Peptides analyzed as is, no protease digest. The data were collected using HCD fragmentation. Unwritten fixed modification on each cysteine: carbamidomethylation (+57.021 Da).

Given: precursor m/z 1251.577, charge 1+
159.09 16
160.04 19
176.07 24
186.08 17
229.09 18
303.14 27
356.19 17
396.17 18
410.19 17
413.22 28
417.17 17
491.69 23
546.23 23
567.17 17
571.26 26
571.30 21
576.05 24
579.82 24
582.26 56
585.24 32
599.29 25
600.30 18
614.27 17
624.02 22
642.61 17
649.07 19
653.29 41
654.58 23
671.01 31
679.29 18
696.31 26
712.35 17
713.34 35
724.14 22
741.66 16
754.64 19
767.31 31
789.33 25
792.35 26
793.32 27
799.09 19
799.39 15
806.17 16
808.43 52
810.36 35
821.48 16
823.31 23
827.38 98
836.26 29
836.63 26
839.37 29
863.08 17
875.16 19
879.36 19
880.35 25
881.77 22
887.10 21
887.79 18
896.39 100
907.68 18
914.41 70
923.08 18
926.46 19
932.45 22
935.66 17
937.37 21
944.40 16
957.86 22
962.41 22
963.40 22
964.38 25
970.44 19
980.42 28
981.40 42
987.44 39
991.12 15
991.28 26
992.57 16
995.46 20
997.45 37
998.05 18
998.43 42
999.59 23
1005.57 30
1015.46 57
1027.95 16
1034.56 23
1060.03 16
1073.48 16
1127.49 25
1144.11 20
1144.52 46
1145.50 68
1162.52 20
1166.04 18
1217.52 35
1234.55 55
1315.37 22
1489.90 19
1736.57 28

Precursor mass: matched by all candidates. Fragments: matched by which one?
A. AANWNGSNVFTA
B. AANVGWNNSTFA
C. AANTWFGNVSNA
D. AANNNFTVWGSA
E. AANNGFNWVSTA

B, peptide AANVGWNNSTFA. Matched b and y ion counts: 4 for A, 12 for B, 2 for C, 2 for D and 2 for E.

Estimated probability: 0.99
Labelled peaks: [(159.09, "immonium W"), (356.19, "b4"), (413.22, "b5"), (417.17, "int NNST"), (571.30, "a6"), (582.26, "b6-NH3"), (599.29, "b6"), (653.29, "y6"), (696.31, "b7-NH3"), (713.34, "b7"), (799.39, "a8"), (810.36, "b8-NH3"), (827.38, "b8"), (839.37, "y7"), (879.36, "y8-NH3"), (896.39, "y8"), (914.41, "b9"), (995.46, "y9"), (997.45, "b10-H2O"), (998.43, "b10-NH3"), (1015.46, "b10"), (1144.52, "b11-H2O"), (1145.50, "b11-NH3"), (1162.52, "b11"), (1234.55, "precursor-NH3")]